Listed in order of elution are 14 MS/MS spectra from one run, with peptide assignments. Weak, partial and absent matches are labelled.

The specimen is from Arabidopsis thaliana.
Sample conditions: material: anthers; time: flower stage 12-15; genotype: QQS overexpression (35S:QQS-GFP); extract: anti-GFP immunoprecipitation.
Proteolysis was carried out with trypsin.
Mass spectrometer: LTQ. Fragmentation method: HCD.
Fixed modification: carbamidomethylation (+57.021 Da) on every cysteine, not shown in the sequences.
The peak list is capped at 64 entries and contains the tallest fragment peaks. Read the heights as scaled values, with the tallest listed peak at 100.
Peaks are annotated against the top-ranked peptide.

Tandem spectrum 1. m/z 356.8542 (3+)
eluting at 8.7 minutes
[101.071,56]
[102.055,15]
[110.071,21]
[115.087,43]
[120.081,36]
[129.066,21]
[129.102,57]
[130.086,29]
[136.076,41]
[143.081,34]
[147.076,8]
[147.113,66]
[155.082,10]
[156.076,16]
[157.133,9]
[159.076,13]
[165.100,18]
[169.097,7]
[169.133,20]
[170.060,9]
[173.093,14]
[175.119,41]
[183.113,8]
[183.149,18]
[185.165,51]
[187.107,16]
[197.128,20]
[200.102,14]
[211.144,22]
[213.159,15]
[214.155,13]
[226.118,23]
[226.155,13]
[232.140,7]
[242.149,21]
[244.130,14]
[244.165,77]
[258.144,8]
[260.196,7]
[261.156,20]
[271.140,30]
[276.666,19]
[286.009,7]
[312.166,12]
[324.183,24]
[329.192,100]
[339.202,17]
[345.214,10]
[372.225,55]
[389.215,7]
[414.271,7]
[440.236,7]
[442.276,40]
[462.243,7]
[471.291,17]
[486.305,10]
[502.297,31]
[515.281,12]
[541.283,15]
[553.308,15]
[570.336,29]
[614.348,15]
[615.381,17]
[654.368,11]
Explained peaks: [(175.12, "y1 +R"), (440.24, "y3 +HQ"), (541.28, "y4 +T"), (654.37, "y5 +L"), (173.09, "a2"), (101.07, "imm(Q)"), (102.06, "imm(E)"), (110.07, "imm(H)")]
Proposed peptide: AEDVLTHQR
Match confidence: 0.75

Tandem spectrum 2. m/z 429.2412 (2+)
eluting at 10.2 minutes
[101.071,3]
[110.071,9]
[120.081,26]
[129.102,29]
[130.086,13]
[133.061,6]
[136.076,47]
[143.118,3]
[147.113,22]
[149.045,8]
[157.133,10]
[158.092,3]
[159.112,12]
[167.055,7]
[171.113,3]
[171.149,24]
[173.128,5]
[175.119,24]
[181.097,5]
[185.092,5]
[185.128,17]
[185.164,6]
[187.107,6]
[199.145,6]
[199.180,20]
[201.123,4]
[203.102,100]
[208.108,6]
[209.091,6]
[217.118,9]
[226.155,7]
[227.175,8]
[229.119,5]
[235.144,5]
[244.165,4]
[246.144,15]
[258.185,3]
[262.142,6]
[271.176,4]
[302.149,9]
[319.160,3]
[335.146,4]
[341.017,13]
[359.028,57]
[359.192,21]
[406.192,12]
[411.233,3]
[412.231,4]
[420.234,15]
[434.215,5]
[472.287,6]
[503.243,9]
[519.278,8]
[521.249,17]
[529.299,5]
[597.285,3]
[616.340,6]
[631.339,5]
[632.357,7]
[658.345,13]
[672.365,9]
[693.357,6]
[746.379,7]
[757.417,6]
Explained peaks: [(147.11, "y1 +K"), (262.14, "y2 +D"), (319.16, "y3 +G"), (406.19, "y4 +S"), (519.28, "y5 +L"), (632.36, "y6 +I"), (129.10, "y1-H2O"), (130.09, "y1-NH3"), (208.11, "b2-H2O"), (209.09, "b2-NH3"), (693.36, "b7-H2O"), (101.07, "a1"), (420.23, "p-H2O²⁺")]
Proposed peptide: QPILSGDK
Match confidence: 0.90
Mods: none | Matched intensity: 18%

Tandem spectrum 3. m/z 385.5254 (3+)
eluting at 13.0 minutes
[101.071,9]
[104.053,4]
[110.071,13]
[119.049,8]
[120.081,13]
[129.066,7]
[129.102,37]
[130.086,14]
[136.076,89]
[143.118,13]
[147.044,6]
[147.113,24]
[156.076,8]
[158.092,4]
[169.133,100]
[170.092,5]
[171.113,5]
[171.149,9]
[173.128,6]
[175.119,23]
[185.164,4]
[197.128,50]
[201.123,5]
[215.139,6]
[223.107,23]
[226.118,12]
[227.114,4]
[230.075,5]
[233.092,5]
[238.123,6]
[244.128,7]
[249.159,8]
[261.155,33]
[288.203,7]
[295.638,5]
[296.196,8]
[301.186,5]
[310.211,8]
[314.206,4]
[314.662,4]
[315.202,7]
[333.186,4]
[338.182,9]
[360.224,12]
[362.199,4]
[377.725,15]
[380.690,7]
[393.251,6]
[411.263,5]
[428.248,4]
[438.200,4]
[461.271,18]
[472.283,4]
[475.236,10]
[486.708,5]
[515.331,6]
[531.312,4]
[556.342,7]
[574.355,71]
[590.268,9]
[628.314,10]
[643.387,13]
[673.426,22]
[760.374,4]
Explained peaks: [(175.12, "y1 +R"), (333.19, "y3 +TG"), (628.31, "y6 +GTH"), (314.66, "y6²⁺"), (158.09, "y1-NH3"), (227.11, "y4-NH3²⁺"), (362.20, "y7-H2O²⁺"), (233.09, "b2-H2O"), (223.11, "a2"), (110.07, "imm(H)"), (136.08, "imm(Y)")]
Proposed peptide: SYYLGTHTGR
Match confidence: 0.50

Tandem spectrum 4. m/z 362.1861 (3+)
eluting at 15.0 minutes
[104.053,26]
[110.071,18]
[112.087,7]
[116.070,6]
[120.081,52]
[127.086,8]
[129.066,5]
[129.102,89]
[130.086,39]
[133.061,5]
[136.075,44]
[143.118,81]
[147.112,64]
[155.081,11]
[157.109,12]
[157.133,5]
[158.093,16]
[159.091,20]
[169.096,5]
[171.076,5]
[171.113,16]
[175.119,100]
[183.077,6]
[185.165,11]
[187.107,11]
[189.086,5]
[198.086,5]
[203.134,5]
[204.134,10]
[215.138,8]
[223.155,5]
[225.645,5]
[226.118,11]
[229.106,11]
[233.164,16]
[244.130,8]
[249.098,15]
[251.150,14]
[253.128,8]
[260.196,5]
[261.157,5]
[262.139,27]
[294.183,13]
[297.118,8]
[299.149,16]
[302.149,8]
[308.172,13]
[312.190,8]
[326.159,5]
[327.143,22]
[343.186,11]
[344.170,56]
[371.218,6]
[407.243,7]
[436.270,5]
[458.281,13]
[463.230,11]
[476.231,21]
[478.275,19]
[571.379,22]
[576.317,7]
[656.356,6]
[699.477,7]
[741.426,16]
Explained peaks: [(147.11, "y1 +K"), (262.14, "y2 +D"), (476.23, "y4 +DV"), (251.15, "b2 +LH"), (308.17, "b3 +G"), (407.24, "b4 +V"), (478.28, "b5 +A"), (129.10, "y1-H2O"), (130.09, "y1-NH3"), (244.13, "y2-H2O"), (223.16, "a2"), (104.05, "imm(M)"), (110.07, "imm(H)")]
Proposed peptide: LHGVAMDVDK
Match confidence: 0.99
Mods: none | Matched intensity: 31%

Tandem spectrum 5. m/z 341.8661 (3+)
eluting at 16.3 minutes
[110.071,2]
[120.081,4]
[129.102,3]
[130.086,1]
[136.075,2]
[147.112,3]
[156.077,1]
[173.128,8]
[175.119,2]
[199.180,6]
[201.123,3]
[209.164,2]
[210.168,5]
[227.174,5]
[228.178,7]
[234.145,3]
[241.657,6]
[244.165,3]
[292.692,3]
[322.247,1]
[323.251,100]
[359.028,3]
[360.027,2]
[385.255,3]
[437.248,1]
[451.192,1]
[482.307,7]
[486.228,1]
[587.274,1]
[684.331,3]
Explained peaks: [(147.11, "y1 +K"), (234.15, "y2 +S"), (486.23, "y4 +HD"), (587.27, "y5 +T"), (684.33, "y6 +P"), (227.17, "b2 +LI"), (129.10, "y1-H2O"), (130.09, "y1-NH3"), (209.16, "b2-H2O"), (322.25, "b3-H2O"), (199.18, "a2"), (110.07, "imm(H)")]
Proposed peptide: LILPTHDSK
Match confidence: 0.90
Mods: none | Matched intensity: 16%

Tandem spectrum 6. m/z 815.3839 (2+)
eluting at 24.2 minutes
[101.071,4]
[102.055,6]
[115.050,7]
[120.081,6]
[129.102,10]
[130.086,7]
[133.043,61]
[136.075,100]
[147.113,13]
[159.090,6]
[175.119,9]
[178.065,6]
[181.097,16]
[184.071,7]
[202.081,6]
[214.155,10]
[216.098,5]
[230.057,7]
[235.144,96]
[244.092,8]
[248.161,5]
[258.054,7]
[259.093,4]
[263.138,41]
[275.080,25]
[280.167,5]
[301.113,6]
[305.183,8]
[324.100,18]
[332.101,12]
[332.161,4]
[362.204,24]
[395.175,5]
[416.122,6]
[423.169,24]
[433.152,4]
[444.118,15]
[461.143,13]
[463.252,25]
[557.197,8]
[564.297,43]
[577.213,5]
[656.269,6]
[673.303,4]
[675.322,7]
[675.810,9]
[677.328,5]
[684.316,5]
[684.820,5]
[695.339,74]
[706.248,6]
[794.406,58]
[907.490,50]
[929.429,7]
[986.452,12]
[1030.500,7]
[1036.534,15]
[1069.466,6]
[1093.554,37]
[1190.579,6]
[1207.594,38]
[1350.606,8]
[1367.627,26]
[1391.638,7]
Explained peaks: [(147.11, "y1 +K"), (248.16, "y2 +T"), (305.18, "y3 +G"), (362.20, "y4 +G"), (463.25, "y5 +T"), (564.30, "y6 +T"), (695.34, "y7 +M"), (794.41, "y8 +V"), (907.49, "y9 +L"), (1036.53, "y10 +E"), (1093.55, "y11 +G"), (1207.59, "y12 +N"), (1367.63, "y13 +C"), (684.32, "y13²⁺"), (263.14, "b2 +VY"), (423.17, "b3 +C"), (129.10, "y1-H2O"), (130.09, "y1-NH3"), (677.33, "y7-H2O"), (1190.58, "y12-NH3"), (1350.61, "y13-NH3"), (675.81, "y13-NH3²⁺"), (706.25, "b6-NH3"), (235.14, "a2"), (395.18, "a3"), (115.05, "int GG"), (216.10, "int TGG"), (275.08, "int CN"), (301.11, "int NGE"), (324.10, "int YC"), (332.10, "int CNG"), (332.16, "int VMT"), (461.14, "int CNGE"), (102.06, "imm(E)"), (133.04, "imm(C(cam))"), (136.08, "imm(Y)"), (684.82, "y13²⁺ 13C")]
Proposed peptide: VYCNGELVMTTGGTK
Match confidence: 0.99
Mods: only the fixed ones | Matched intensity: 82% | Protein match: Large ribosomal subunit protein bL31c (RPL31, Q9FWS4) | Location: 63-77 | Species: Arabidopsis thaliana

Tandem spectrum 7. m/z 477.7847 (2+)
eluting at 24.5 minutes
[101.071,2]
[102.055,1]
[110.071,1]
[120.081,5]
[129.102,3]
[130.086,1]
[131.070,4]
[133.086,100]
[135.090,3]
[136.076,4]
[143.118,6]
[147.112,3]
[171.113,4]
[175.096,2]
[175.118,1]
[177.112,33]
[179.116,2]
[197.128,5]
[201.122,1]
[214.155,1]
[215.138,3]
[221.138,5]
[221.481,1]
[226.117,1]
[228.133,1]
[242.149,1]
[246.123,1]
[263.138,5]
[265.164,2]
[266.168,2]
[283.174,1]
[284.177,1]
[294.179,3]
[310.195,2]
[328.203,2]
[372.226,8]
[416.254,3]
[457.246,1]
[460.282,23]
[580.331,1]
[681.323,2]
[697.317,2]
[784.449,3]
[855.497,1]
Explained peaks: [(147.11, "y1 +K"), (372.23, "y3 +PQ"), (784.45, "y7"), (855.50, "y8 +A"), (171.11, "b2 +VA"), (228.13, "b3 +G"), (129.10, "y1-H2O"), (130.09, "y1-NH3"), (143.12, "a2"), (101.07, "imm(Q)"), (102.06, "imm(E)")]
Proposed peptide: VAGIELPQK
Match confidence: 0.90
Mods: none | Matched intensity: 13% | Protein match: Importin subunit beta-1 (KPNB1, Q9FJD4) | Location: 119-127 | Species: Arabidopsis thaliana

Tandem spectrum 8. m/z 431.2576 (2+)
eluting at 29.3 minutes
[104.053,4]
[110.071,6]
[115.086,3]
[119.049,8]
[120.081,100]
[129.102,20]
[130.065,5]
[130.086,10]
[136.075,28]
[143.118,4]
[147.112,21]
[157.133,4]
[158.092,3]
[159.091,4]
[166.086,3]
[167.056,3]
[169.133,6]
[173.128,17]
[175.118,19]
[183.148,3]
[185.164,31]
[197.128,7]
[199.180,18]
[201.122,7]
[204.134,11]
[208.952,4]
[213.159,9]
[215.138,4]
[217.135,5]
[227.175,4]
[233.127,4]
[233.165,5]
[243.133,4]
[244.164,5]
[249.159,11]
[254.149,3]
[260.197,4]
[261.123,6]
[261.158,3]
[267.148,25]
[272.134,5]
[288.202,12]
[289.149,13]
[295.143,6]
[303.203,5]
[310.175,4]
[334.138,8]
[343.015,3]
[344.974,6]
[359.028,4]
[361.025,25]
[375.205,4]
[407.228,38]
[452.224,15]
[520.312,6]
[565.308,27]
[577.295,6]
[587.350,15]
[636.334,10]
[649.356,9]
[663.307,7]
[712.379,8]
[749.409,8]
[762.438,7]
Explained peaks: [(147.11, "y1 +K"), (260.20, "y2 +I"), (520.31, "y4 +M(+15.99)L"), (649.36, "y5 +E"), (762.44, "y6 +I"), (213.16, "b2 +VI"), (129.10, "y1-H2O"), (130.09, "y1-NH3"), (185.16, "a2"), (104.05, "imm(M)")]
Proposed peptide: VIEM(+15.99)LIK
Match confidence: 0.90
Mods: oxidation on M4 | Matched intensity: 17%

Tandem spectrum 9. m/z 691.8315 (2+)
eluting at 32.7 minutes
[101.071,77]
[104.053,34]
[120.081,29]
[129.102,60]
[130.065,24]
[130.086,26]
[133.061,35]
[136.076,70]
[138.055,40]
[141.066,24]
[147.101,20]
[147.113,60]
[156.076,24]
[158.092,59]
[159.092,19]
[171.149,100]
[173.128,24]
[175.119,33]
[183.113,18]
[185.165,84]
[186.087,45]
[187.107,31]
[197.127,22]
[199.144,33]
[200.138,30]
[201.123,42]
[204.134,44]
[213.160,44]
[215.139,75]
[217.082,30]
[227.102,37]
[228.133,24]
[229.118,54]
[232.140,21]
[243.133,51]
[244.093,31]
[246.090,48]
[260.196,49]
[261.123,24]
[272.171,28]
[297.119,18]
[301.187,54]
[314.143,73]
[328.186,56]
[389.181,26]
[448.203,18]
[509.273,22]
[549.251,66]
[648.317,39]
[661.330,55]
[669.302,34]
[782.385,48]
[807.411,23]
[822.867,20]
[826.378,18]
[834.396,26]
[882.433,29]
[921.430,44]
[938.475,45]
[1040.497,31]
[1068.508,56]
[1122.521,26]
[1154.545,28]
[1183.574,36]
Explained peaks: [(147.11, "y1 +K"), (509.27, "y5"), (669.30, "y6 +C"), (782.39, "y7 +L"), (938.48, "y9 +GV"), (1154.55, "y11 +SE"), (229.12, "b2 +ID"), (129.10, "y1-H2O"), (130.09, "y1-NH3"), (201.12, "a2"), (120.08, "imm(F)")]
Proposed peptide: IDSEGVLCGASFK
Match confidence: 0.95
Mods: only the fixed ones | Matched intensity: 18%
Another precursor seems to contribute: NAQFSWVTEDGK/2 at m/z 691.32, with b2 186.09, y2 204.13, b3 314.14, y4 448.20, y5 549.25, y6 648.32, y7 834.40, y8 921.43

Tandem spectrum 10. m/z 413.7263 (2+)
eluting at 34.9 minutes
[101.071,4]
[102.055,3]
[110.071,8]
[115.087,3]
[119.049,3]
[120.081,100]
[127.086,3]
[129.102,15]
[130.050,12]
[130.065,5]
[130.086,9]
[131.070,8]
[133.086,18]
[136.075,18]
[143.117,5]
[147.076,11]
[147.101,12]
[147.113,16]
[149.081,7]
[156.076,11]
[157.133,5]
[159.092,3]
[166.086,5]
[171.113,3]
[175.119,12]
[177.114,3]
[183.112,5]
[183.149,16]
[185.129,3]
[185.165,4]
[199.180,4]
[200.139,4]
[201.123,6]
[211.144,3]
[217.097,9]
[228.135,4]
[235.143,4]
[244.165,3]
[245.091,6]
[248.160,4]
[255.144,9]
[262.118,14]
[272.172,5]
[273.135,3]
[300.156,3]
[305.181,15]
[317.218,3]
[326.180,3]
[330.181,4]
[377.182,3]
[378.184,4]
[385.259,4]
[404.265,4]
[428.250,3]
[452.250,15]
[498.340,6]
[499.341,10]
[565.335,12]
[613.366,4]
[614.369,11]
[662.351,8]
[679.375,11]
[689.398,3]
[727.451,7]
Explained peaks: [(147.11, "y1 +K"), (248.16, "y2 +T"), (305.18, "y3 +G"), (452.25, "y4 +F"), (565.34, "y5 +I"), (679.38, "y6 +N"), (262.12, "b2 +FN"), (129.10, "y1-H2O"), (130.09, "y1-NH3"), (662.35, "y6-NH3"), (245.09, "b2-NH3"), (120.08, "imm(F)")]
Proposed peptide: FNIFGTK
Match confidence: 0.99
Mods: none | Matched intensity: 42%

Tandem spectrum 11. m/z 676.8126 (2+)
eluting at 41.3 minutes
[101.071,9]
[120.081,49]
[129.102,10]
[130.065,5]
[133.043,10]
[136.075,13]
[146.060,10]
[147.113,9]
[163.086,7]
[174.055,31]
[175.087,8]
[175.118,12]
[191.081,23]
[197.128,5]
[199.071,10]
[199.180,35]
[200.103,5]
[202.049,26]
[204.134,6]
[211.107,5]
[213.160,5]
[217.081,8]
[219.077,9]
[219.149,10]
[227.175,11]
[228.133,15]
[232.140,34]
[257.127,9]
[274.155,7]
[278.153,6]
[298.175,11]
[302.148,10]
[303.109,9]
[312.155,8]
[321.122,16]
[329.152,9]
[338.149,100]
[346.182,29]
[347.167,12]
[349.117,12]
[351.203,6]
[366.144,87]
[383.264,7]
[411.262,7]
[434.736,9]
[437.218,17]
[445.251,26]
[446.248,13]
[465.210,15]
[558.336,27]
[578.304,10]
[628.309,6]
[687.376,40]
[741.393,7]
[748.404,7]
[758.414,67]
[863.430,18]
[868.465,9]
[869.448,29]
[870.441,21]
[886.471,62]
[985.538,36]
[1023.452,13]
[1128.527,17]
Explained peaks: [(147.11, "y1 +K"), (278.15, "y2 +M"), (748.40, "y7"), (863.43, "y8 +D"), (1023.45, "y9 +C"), (217.08, "b2 +ES"), (129.10, "y1-H2O"), (446.25, "y4-H2O"), (199.07, "b2-H2O"), (312.16, "b3-H2O"), (133.04, "imm(C(cam))")]
Proposed peptide: ESLCDAVNSVMK
Match confidence: 0.90
Mods: only the fixed ones | Matched intensity: 9%

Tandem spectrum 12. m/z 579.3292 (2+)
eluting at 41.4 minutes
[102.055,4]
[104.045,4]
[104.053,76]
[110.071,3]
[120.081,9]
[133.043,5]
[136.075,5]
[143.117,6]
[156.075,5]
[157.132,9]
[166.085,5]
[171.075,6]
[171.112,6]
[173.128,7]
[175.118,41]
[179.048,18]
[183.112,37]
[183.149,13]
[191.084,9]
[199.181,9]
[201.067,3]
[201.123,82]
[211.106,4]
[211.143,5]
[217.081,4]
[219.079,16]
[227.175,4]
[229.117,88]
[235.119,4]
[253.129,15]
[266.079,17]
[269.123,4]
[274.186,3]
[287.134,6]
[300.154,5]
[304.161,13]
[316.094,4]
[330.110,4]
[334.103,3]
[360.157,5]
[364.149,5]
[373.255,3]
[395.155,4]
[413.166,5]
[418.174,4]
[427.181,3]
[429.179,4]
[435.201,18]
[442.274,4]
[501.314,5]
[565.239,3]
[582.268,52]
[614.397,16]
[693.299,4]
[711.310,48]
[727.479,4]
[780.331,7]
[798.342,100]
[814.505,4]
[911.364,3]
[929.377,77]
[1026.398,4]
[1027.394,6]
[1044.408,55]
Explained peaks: [(175.12, "y1 +R"), (274.19, "y2 +V"), (373.26, "y3 +V"), (501.31, "y4 +Q"), (614.40, "y5 +L"), (727.48, "y6 +I"), (814.51, "y7 +S"), (229.12, "b2 +EV"), (211.11, "b2-H2O"), (413.17, "b4-H2O"), (102.06, "a1"), (201.12, "a2")]
Proposed peptide: EVDSILQVVR
Match confidence: 0.99
Mods: none | Matched intensity: 26%
Another precursor seems to contribute: LDMSEFMER/2 at m/z 579.25, with y2 304.16, b3 360.16, y3 435.20, y4 582.27, y5 711.31, y6 798.34, y7 929.38, y8 1044.41

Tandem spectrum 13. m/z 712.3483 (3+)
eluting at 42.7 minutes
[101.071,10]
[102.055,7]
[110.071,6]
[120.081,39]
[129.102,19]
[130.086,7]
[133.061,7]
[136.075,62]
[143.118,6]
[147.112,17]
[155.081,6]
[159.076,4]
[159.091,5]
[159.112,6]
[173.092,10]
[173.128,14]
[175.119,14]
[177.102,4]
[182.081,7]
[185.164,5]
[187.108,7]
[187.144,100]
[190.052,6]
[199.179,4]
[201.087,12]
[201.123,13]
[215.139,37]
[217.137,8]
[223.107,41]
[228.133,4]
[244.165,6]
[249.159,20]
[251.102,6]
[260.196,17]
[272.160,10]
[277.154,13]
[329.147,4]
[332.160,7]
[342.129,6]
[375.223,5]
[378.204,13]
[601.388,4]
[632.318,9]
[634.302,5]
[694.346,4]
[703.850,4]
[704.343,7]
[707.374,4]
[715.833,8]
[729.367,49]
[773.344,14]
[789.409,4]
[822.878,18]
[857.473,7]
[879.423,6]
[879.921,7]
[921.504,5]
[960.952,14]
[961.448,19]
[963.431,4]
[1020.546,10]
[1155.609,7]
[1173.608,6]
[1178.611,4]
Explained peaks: [(175.12, "y1 +R"), (632.32, "y5"), (729.37, "y6 +P"), (857.47, "y7 +K"), (1020.55, "y8 +Y"), (634.30, "y10²⁺ +SC"), (715.83, "y11²⁺ +Y"), (773.34, "y12²⁺ +D"), (822.88, "y13²⁺ +V"), (879.42, "y14²⁺ +L"), (960.95, "y15²⁺ +Y"), (215.14, "b2 +TI"), (378.20, "b3 +Y"), (187.14, "a2"), (173.13, "int VT-CO"), (201.12, "int VT"), (223.11, "int YS-CO"), (249.16, "int IY-CO"), (251.10, "int YS"), (277.15, "int IY"), (136.08, "imm(Y)"), (879.92, "y14²⁺ 13C"), (961.45, "y15²⁺ 13C")]
Proposed peptide: TIYLVDYSCYKPPVTCR
Match confidence: 0.99
Mods: only the fixed ones | Matched intensity: 61%

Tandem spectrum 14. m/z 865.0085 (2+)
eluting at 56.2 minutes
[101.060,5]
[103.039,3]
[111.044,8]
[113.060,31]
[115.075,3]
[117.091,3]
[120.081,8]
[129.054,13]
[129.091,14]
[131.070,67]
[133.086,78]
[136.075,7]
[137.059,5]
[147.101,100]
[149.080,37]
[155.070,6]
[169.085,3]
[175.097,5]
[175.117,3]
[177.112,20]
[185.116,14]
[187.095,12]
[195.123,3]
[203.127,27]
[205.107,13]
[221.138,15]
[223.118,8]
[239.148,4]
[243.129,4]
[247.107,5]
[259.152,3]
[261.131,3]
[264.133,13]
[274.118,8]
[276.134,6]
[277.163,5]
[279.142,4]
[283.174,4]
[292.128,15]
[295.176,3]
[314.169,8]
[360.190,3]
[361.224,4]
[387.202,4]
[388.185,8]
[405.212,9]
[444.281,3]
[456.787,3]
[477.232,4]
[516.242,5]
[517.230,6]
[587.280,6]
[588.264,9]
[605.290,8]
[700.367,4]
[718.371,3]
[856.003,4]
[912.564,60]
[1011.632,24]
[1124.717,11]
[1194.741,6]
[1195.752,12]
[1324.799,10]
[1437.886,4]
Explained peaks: [(175.12, "y1 +R"), (912.56, "y8"), (456.79, "y8²⁺"), (1011.63, "y9 +V"), (1124.72, "y10 +I"), (1195.75, "y11 +A"), (1324.80, "y12 +E"), (1437.89, "y13 +I"), (292.13, "b2 +QY"), (405.21, "b3 +I"), (605.29, "b5 +EA"), (718.37, "b6 +I"), (274.12, "b2-H2O"), (387.20, "b3-H2O"), (388.19, "b3-NH3"), (516.24, "b4-H2O"), (517.23, "b4-NH3"), (587.28, "b5-H2O"), (588.26, "b5-NH3"), (700.37, "b6-H2O"), (264.13, "a2"), (856.00, "p-H2O²⁺"), (314.17, "int IEA"), (477.23, "int YIEA"), (120.08, "imm(F)"), (136.08, "imm(Y)")]
Proposed peptide: QYIEAIVPPFIAVLR
Match confidence: 0.99
Mods: none | Matched intensity: 32%